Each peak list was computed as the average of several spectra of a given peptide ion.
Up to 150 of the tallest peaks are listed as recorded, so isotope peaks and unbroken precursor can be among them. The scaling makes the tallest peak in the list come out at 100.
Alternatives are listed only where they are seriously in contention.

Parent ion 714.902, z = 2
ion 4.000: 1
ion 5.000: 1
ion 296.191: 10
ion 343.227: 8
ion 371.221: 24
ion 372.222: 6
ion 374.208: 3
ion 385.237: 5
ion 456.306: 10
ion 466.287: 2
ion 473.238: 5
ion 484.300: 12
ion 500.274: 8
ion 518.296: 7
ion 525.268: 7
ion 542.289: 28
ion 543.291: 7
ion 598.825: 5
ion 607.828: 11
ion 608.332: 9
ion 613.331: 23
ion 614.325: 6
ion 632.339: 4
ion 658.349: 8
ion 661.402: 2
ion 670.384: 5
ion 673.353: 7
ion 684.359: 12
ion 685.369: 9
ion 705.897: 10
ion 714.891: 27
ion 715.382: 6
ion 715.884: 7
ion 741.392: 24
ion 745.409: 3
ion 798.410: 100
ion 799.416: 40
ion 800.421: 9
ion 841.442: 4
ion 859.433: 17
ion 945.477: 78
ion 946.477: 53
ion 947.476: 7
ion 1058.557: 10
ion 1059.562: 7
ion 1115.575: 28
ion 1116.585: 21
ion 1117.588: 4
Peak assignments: 296.191 b3-H2O, 343.227 a4, 371.221 b4, 372.222 b4 iso1, 374.208 y4, 456.306 a5, 466.287 b5-H2O, 473.238 y11^2, 484.300 b5, 525.268 y6-NH3, 542.289 y6, 543.291 y6 iso1, 607.828 y14^2, 608.332 y14^2 iso1, 613.331 y7, 614.325 y7 iso1, 658.349 y15^2, 670.384 b7-H2O, 684.359 y8, 685.369 y8 iso1, 705.897 parent-H2O^2, 714.891 parent^2, 715.382 parent^2 iso1, 715.884 parent^2 iso2, 741.392 y9, 745.409 b8, 798.410 y10, 799.416 y10 iso1, 800.421 y10 iso2, 945.477 y11, 946.477 y11 iso1, 947.476 y11 iso2, 1058.557 y12, 1059.562 y12 iso1, 1115.575 y13, 1116.585 y13 iso1, 1117.588 y13 iso2
Best match: ITVGLFGGAAPAGAAR
Match probability: 0.99
Formula: C64H105N19O18; Monoisotopic mass: 1427.7885 Da; Bonds covered: 11 of 15; Residues whose order the peaks leave open: P11-A12, G13-R16

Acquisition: Biological source: Zea mays. MS/MS fragmentation: CID.